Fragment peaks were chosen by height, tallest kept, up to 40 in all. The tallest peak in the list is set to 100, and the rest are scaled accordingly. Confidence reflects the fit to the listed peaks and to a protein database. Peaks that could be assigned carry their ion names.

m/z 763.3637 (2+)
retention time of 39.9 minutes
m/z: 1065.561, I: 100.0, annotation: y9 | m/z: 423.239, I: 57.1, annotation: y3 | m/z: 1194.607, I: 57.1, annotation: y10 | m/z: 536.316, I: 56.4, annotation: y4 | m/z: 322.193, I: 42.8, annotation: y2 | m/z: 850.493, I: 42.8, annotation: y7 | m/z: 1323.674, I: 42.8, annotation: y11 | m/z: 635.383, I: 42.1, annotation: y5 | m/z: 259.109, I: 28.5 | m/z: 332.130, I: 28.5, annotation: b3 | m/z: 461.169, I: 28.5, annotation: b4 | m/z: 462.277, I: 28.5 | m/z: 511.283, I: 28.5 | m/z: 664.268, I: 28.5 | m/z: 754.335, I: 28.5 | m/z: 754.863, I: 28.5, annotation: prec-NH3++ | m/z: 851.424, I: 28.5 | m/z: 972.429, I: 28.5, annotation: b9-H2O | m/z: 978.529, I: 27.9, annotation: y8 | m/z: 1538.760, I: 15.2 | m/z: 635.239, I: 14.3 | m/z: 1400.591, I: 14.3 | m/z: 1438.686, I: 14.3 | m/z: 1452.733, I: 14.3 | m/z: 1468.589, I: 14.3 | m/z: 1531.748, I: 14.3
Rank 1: MAEESQNTVLTFR
Probability correct: 0.90
Mods: none; Chemical formula: C64H104N18O23S; Calculated mass: 1524.7242 Da; Precursor mass error: -7.5 ppm; Matched intensity: 68%; Bond coverage: 9 of 12; Residues whose order the peaks leave open: M1-A2, N7-T8, F12-R13

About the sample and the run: Digestion enzyme: trypsin.